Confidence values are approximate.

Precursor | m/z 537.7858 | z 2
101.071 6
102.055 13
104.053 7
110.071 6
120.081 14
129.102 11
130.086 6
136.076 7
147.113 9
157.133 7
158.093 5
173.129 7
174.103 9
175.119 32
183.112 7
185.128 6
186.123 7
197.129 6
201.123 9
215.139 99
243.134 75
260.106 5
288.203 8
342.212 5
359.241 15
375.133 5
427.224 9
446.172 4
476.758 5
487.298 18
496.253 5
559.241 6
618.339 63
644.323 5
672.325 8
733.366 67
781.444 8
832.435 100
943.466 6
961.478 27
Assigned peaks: y1 +R = 175.119, y2 +L = 288.203, y3 +A = 359.241, y4 +Q = 487.298, y5 +M = 618.339, y6 +N(deam) = 733.366, y7 +V = 832.435, y8 +E = 961.478, b2 +LE = 243.134, y1-NH3 = 158.093, y3-NH3 = 342.212, y8-H2O = 943.466, a2 = 215.139, internal AL-CO = 157.133, internal AL = 185.128, internal MQ = 260.106, internal N(deam)MQ = 375.133, internal N(deam)MQA = 446.172, immonium Q = 101.071, immonium E = 102.055, immonium M = 104.053
Suggested sequence: LEVN(deam)MQALR
Est. probability: 99%
Runners-up: none close
Mods: deamidation on N4; Elemental formula: C45H79N13O15S; Mass error: +2.9 ppm; Intensity explained: 80%; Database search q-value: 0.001; Protein's organism: Drosophila melanogaster; Residues whose order the peaks leave open: none

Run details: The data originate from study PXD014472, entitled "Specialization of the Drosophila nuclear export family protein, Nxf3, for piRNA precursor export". Origin (species): Drosophila melanogaster. Sample conditions: strain: w1118; material: ovary; genotype: wild type (control); time: 3-5 days old; treatment: Nxf3 immunoprecipitation; extract: anti-Nxf3 immunoprecipitate, on-bead trypsin digest. Digestion of the proteins employed trypsin. The peptide ions were fragmented by HCD; the mass spectrometer was Q Exactive HF.